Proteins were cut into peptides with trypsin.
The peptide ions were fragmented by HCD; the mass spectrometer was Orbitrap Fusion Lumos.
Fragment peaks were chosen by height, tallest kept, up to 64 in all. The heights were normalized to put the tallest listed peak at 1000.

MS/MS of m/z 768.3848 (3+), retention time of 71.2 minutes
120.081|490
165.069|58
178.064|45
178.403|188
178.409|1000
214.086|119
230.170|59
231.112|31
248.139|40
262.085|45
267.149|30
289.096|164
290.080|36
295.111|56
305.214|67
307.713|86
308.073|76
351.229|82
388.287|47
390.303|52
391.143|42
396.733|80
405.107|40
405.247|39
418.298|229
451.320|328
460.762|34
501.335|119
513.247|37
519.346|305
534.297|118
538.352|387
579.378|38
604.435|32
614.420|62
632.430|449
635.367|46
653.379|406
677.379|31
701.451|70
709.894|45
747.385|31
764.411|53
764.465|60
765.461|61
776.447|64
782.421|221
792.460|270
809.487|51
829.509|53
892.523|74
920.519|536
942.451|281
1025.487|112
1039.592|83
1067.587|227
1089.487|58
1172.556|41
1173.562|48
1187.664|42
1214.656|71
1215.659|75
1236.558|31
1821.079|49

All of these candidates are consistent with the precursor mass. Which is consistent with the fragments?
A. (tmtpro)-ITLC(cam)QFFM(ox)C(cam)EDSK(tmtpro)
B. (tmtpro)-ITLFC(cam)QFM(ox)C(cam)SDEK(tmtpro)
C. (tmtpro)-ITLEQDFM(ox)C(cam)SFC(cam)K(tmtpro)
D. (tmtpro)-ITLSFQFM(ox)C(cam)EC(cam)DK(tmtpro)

Select A ((tmtpro)-ITLC(cam)QFFM(ox)C(cam)EDSK(tmtpro)). A count of matched b and y ions gives 14 for A, 10 for B, 4 for C and 4 for D.

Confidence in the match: 99%
Ion assignments: 920.52 [b5]; 120.08 [imm(F)]; 632.43 [b3]; 653.38 [y3]; 538.35 [y2]; 451.32 [y1]; 519.35 [b2]; 942.45 [y5]; 792.46 [b4]; 418.30 [b1]; 1067.59 [b6]; 782.42 [y4]; 289.10 [int. C(cam)Q]; 501.34 [b2-H2O]; 1025.49 [y6-CH4SO]; 1039.59 [a6]; 308.07 [int. M(ox)C(cam)]; 1215.66 [b7 13C]; 892.52 [a5]; 1214.66 [b7]; 305.21 [intact tag]; 614.42 [b3-H2O]; 764.47 [a4]; 1089.49 [y6]; 295.11 [int. FM(ox)]; 764.41 [y4-H2O]; 390.30 [a1]; 1173.56 [y7-CH4SO 13C]; 635.37 [y3-H2O]; 262.09 [int. C(cam)E-CO]; 1172.56 [y7-CH4SO]; 405.11 [int. C(cam)ED]; 290.08 [int. C(cam)E]; 604.44 [a3]; 1236.56 [y7]